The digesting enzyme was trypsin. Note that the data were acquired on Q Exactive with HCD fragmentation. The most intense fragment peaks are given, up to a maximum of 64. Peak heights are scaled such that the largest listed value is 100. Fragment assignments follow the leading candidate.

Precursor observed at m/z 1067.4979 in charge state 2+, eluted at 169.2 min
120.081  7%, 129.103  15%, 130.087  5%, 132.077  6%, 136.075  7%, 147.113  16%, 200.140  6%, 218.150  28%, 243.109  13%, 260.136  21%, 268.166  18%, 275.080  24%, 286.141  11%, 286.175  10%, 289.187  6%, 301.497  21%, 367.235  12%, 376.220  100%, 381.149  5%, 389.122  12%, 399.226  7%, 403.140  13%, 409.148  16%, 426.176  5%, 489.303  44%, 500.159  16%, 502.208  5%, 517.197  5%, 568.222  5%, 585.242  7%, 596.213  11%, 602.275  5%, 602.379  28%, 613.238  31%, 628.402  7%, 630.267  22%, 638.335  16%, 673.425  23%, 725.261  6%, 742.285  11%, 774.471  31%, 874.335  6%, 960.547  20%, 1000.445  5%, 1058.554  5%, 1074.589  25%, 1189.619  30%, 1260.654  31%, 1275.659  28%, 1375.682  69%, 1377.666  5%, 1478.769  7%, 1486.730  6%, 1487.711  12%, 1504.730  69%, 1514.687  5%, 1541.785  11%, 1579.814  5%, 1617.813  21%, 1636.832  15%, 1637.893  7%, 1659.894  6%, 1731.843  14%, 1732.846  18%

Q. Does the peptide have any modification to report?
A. Yes, it has carbamidomethylation on C4.

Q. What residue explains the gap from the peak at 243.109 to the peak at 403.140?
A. The distance between the peaks is 160.031, which fits the residue mass of cysteine (C) with carbamidomethylation, 160.031.

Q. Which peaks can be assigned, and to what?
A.
147.11 y1
218.15 y2
289.19 y3
376.22 y4
489.30 y5
673.43 y7
774.47 y8
960.55 y9
1074.59 y10
1189.62 y11
1260.65 y12
1375.68 y13
1504.73 y14
1617.81 y15
1731.84 y16
243.11 b3
403.14 b4
630.27 b6
874.34 b8
129.10 y1-H2O
130.09 y1-NH3
200.14 y2-H2O
1486.73 y14-H2O
1487.71 y14-NH3
500.16 b5-NH3
613.24 b6-NH3
742.29 b7-NH3
602.28 a6
268.17 internal-TAL-H2O
275.08 internal-NC(+57.02)
286.18 internal-TAL
389.12 internal-NC(+57.02)N
502.21 internal-NC(+57.02)NL
1732.85 y16+i

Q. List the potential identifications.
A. {"GANC(+57.02)NLEDADNWTALISAAK": "99%"}

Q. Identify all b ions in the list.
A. b3, b4, b6 and b8.